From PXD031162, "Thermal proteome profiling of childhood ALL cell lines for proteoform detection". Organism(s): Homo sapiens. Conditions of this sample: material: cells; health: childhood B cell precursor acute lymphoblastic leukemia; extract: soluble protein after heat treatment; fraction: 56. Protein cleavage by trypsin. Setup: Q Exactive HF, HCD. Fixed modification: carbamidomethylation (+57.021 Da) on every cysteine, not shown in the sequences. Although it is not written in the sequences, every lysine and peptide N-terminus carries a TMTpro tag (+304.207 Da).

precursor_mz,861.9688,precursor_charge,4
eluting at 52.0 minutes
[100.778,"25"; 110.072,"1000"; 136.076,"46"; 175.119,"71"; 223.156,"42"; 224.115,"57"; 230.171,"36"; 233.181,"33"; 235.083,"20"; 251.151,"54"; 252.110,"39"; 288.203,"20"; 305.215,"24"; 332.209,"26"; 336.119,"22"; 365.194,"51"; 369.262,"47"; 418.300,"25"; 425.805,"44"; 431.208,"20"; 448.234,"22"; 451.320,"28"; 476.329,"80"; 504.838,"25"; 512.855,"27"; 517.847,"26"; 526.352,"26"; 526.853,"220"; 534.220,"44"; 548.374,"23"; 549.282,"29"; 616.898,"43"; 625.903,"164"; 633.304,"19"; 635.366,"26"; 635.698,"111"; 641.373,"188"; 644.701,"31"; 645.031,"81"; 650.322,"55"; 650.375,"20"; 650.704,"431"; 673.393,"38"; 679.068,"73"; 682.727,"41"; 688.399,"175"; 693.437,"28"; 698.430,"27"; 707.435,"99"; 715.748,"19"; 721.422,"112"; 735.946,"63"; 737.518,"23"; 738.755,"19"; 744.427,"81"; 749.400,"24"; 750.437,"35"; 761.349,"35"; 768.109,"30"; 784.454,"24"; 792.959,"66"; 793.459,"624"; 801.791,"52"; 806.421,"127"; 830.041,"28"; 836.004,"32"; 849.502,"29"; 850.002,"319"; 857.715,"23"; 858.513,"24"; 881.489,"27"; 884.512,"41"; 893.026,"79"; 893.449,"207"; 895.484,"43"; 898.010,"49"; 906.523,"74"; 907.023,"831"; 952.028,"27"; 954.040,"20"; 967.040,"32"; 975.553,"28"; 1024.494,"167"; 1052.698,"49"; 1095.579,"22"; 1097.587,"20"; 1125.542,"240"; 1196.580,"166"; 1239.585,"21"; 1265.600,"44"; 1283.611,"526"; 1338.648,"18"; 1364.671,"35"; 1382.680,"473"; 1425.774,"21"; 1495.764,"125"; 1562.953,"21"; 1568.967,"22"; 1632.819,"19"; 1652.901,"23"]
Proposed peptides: {"KLTTPTYGDLNHLVSATMSGVTTCLR": "99%"}
Modified residues: only the fixed ones | Calculated mass: 3443.8402 Da | Error: +1.7 ppm | Precursor neutral mass: 3443.846 Da | Cleavage: one end was not made by the enzyme | Order not shown by the fragments: P5-T6, V21-T22
Fragment ions:
  110.072 Imm-H
  136.076 Imm-Y
  175.119 y1
  223.156 int(HL-CO)
  224.115 int(NH-CO)
  251.151 int(HL)
  252.110 int(NH)
  288.203 y2
  305.215 whole tag
  336.119 int(YGD)
  365.194 int(LNH)
  369.262 b1++
  425.805 b2++
  431.208 y3-NH3
  448.234 y3
  476.329 b3++
  517.847 b4-H2O++
  526.853 b4++
  534.220 int(PTYGD)
  549.282 y4
  616.898 b6-H2O++
  625.903 b6++
  633.304 y5-NH3
  650.704 b12+++
  688.399 b13+++
  698.430 b7-H2O++
  707.435 b7++
  721.422 b14+++
  735.946 b8++
  737.518 b1
  749.400 y6
  750.437 b15+++
  784.454 b9-H2O++
  793.459 b9++
  806.421 y7
  850.002 b10++
  857.715 p-NH3++++
  893.449 y8
  898.010 b11-H2O++
  907.023 b11++
  967.040 b12-NH3++
  975.553 b12++
  1024.494 y9
  1052.698 b4
  1125.542 y10
  1196.580 y11
  1265.600 y12-H2O
  1283.611 y12
  1364.671 y13-H2O
  1382.680 y13
  1495.764 y14
  1632.819 y15